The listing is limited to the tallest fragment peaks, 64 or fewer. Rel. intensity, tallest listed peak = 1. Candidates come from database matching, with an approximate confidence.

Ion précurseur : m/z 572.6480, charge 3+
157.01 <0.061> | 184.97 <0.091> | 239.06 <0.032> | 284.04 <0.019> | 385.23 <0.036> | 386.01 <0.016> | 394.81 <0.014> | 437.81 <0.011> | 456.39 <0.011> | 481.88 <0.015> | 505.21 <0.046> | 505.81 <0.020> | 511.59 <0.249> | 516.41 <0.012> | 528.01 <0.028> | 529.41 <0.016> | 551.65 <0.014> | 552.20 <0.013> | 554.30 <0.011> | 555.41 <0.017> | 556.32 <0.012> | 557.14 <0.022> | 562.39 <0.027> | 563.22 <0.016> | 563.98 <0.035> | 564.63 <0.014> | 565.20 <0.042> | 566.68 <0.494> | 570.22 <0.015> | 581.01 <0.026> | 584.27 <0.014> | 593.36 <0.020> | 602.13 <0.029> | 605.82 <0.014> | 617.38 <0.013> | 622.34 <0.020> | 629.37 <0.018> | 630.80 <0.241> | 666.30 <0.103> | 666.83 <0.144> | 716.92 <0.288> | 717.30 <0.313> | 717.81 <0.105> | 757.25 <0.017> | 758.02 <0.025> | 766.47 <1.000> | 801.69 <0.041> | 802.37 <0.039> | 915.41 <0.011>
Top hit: LAVTAQSSGLDESGRPK [0.99]
Modifications: none
Formula: C71H122N22O27
Precursor mass error: +21.7 ppm
Intensity explained: 56%
Bonds covered: 5 of 16
Species: Desulfococcus multivorans
Precursor neutral mass: 1714.922 Da
Peak labels:
157.01: a2
184.97: b2
385.23: b4
511.59: y15³⁺
630.80: y12²⁺
666.83: y13²⁺
717.30: y14²⁺
766.47: y15²⁺
801.69: y16²⁺

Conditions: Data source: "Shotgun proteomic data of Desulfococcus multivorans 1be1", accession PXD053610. Source species: Desulfococcus multivorans DSM 2059. Recorded for this sample: strain: 1be1 (DSM 2059); material: cells; extract: whole-cell lysate, tryptic digest (soluble proteins, shotgun). The digest was prepared with trypsin. Spectrometer: Bruker Daltonics amaZon series. Fragment m/z values are accurate only to about 0.5.